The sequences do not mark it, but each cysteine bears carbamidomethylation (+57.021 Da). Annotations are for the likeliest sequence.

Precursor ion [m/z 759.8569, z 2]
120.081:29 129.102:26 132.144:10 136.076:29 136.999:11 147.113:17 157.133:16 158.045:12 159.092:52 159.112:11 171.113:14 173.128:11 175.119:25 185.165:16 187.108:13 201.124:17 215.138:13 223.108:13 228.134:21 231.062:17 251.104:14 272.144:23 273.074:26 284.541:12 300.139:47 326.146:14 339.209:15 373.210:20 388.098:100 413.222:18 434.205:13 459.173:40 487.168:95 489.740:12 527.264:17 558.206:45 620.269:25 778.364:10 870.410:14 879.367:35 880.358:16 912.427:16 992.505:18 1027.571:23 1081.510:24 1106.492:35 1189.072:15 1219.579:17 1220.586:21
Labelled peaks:
mz,ion
175.119,y1 +R
434.205,y4 +SGD
620.269,y6 +GE
879.367,y8 +CV
1106.492,y10 +NI
1219.579,y11 +I
300.139,b2 +(+26.02)-LC
413.222,b3 +I
527.264,b4 +N
272.144,a2
1220.586,y11 isotope
Potential peptides:
#1 (+26.02)-LCINICVGESGDR: 0.90
Mass error: +1.7 ppm; Bonds covered: 7 of 12; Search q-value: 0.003; Neutral mass: 1517.699 Da

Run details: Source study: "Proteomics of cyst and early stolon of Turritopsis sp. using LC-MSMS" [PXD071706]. The sample: organism: Turritopsis sp; material: cyst; treatment: mechanical injury. Enzymatic digestion was performed using trypsin. The spectra come from LTQ Orbitrap, and fragmentation was by HCD.